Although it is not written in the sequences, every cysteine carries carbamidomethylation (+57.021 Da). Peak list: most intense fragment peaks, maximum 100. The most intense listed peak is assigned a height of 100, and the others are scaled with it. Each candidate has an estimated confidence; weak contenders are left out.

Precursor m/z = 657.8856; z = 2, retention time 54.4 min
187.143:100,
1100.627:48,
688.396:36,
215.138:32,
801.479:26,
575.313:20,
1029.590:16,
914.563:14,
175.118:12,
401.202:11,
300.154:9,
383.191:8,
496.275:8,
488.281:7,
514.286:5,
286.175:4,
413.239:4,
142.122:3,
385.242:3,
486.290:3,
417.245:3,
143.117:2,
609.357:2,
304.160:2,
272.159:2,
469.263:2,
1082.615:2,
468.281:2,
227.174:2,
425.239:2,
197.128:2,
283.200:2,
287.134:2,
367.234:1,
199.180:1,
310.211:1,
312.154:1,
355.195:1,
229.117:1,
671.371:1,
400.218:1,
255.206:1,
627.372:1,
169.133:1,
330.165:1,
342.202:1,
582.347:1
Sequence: TIADLILSALER, probability 99%
Modified residues: none | Formula: C58H103N15O19 | Theoretical neutral mass: 1313.7555 Da | Mass error: +0.9 ppm | Share of listed intensity explained: 94% | Protein match: UPF0764 protein C16orf89 (C16orf89, Q6UX73) | Taxon: Homo sapiens | Measured neutral mass: 1313.757 Da
Peak identities: 175.12 [y1] | 187.14 [a2] | 197.13 [b2-18] | 199.18 [int(LI-28)] | 215.14 [b2] | 227.17 [int(LI)] | 229.12 [int(DL)] | 272.16 [int(LSA)] | 286.18 [b3] | 287.13 [y2-17] | 300.15 [int(IAD)] | 304.16 [y2] | 342.20 [int(DLI)] | 383.19 [b4-18] | 385.24 [int(ILSA)] | 400.22 [y3-17] | 401.20 [b4] | 413.24 [int(IADL)] | 417.25 [y3] | 486.29 [a5] | 488.28 [y4] | 496.28 [b5-18] | 514.29 [b5] | 575.31 [y5] | 609.36 [b6-18] | 627.37 [b6] | 671.37 [y6-17] | 688.40 [y6] | 801.48 [y7] | 914.56 [y8] | 1029.59 [y9] | 1082.62 [y10-18] | 1100.63 [y10]

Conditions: The biological material was derived from Homo sapiens. Conditions of this sample: material: urine; clinical group: healthy; extract: protein fraction (ultrafiltration retentate, digested); fraction: fraction 3-5; method: LC-MS/MS, Q Exactive. Fragmentation = HCD.